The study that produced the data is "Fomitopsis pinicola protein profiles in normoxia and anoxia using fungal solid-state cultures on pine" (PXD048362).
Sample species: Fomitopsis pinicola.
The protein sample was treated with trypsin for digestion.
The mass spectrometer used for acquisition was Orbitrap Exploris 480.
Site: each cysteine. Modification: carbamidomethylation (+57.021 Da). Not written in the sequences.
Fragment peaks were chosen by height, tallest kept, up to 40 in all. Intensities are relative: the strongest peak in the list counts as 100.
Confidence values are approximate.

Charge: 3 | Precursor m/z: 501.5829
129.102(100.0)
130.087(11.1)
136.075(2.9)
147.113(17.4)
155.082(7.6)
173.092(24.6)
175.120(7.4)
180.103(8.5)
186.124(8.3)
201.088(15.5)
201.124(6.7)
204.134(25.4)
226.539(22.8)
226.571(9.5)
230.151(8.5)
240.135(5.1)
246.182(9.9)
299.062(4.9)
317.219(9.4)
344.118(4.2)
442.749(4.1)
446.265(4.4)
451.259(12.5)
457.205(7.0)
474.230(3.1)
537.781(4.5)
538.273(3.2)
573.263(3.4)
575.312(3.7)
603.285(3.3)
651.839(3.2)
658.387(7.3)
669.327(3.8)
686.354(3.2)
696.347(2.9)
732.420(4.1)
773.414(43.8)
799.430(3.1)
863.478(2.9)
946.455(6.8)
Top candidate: AEVEKADNAEAEVK (confidence 99%)
PTMs: none
Explained intensity: 46%
Protein: BRO domain-containing protein 1 (FOMPIDRAFT_1014869, S8EG37)
Location: 394-407
Precursor neutral mass: 1501.727 Da
Stretches of unproven order: A1-E2, V3-E4, A6-A9, A11-E12
Peaks accounted for:
  129.102 y1-H2O
  130.087 y1-NH3
  147.113 y1
  173.092 a2
  201.088 b2
  246.182 y2
  446.265 y4
  537.781 y10 2+
  575.312 y5
  651.839 y12 2+
  946.455 y9